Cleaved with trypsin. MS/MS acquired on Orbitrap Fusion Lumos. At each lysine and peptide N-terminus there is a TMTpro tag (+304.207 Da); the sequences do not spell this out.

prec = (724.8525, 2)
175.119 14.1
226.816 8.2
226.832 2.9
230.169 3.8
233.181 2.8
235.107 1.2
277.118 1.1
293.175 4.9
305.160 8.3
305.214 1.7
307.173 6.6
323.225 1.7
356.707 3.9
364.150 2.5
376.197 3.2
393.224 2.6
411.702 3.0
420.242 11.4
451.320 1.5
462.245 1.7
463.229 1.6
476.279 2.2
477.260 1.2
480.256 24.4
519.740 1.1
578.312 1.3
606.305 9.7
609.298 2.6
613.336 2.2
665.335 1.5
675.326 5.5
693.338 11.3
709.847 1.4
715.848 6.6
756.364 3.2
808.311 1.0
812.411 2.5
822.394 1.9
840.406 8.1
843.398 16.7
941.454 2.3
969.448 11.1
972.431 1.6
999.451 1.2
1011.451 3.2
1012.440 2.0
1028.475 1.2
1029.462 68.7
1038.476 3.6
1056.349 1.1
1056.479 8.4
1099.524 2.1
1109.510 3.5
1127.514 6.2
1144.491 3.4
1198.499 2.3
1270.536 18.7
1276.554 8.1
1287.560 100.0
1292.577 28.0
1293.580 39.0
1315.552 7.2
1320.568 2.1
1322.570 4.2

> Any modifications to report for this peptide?
No, there is none to report.

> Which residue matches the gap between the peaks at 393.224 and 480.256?
That is a gap of 87.032, so it matches serine (S) (residue mass 87.032).

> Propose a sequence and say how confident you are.
DGESFESAFR
ID confidence: 99%
Could also be: none in contention

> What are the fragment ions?
175.12: y1; 235.11: SF internal; 277.12: FE internal; 305.16: y2-NH3; 305.21: intact tag; 364.15: ESF internal; 376.20: y3-NH3; 393.22: y3; 420.24: b1; 462.25: y4-H2O; 463.23: y4-NH3; 477.26: b2; 480.26: y4; 578.31: a3; 606.31: b3; 609.30: y5; 675.33: b4-H2O; 693.34: b4; 715.85: precursor-H2O²⁺; 756.36: y6; 812.41: a5; 822.39: b5-H2O; 840.41: b5; 843.40: y7; 941.45: a6; 969.45: b6; 1011.45: y9-H2O; 1012.44: y9-NH3; 1029.46: y9; 1038.48: b7-H2O; 1056.48: b7; 1099.52: a8; 1109.51: b8-H2O; 1127.51: b8

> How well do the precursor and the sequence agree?
The calculated value is m/z 724.8525, and the resulting error is 0.0 ppm.